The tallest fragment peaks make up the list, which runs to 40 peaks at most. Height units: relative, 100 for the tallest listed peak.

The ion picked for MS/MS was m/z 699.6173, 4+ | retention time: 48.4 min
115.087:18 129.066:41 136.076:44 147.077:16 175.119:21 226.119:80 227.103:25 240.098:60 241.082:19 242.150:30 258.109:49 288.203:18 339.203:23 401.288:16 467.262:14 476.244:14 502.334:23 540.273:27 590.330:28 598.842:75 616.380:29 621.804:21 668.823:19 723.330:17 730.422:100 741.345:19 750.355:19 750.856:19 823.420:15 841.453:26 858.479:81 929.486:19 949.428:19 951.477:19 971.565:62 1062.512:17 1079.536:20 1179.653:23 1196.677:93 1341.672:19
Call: EQPEKEPELQQYVPQLQNNTILR isolated at M+1
Conf.: 90%
Chemical formula: C122H196N34O41
Calculated monoisotopic mass: 2793.4297 Da
Explained intensity: 82%
Bonds covered: 13 of 22
From protein: Eukaryotic translation initiation factor 3 subunit A (EIF3A, Q14152)
Position in protein: 416-438
Protein's organism: Homo sapiens
Order not shown by the fragments: E1-Q2, P3-E6, P7-Q11, P14-Q15
Peak annotations: 136.076: Y immonium, 175.119: y1, 226.119: QP internal, 227.103: PE internal, 240.098: b2-H2O, 241.082: b2-NH3, 242.150: LQ internal, 258.109: b2, 288.203: y2, 339.203: PQL internal, 401.288: y3, 467.262: PQLQ internal, 502.334: y4, 590.330: y10-NH3++, 598.842: y10++, 616.380: y5, 668.823: b11++, 723.330: b6-H2O, 730.422: y6, 741.345: b6, 750.355: b12++, 750.856: b12++ M+1, 841.453: y7-NH3, 858.479: y7, 949.428: b8-H2O, 971.565: y8, 1062.512: b9-H2O, 1179.653: y10-NH3, 1196.677: y10

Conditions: Derived from Homo sapiens. Enzyme: trypsin. Dissociation method: HCD.